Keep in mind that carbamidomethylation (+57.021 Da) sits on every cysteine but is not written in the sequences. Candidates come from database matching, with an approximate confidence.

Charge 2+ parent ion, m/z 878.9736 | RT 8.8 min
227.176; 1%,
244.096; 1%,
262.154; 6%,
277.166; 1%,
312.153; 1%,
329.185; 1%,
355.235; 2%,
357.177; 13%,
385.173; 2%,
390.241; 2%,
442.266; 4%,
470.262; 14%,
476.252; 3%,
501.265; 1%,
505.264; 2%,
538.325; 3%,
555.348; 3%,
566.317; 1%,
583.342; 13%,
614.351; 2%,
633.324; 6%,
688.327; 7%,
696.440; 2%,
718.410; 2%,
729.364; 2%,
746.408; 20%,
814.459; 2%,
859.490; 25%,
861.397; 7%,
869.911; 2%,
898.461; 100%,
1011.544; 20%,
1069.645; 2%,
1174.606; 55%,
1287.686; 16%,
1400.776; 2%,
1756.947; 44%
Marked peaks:
m/z 227.18: int LI
m/z 262.15: y2
m/z 312.15: int PDV
m/z 329.19: a3
m/z 355.24: int QLI
m/z 357.18: b3
m/z 390.24: int LIY
m/z 442.27: a4
m/z 470.26: b4
m/z 476.25: y4
m/z 555.35: a5
m/z 566.32: b5-NH3
m/z 583.34: b5
m/z 688.33: y6
m/z 718.41: a6
m/z 746.41: b6
m/z 859.49: b7
m/z 898.46: y8
m/z 1011.54: y9
m/z 1069.65: b9
m/z 1174.61: y10
m/z 1287.69: y11
m/z 1400.78: y12
m/z 1756.95: precursor
Ranked matches:
1. LDQLIYIPLPDVDSR (confident, 99%)
Chemical formula: C80H129N19O25
Calculated monoisotopic mass: 1755.9407 Da
Mass error: -4.6 ppm
Intensity explained: 92%
Residues whose order the peaks leave open: L1-Q3, P8-L9, P10-D11, V12-D13, S14-R15

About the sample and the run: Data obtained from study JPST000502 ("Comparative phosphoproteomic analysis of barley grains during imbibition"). Sample conditions: organism: Hordeum vulgare; strain: Golden Promise; material: embryo; extract: phosphopeptide enrichment (HAMMOC, titania). Digestion was done with trypsin. Acquired on TripleTOF 5600.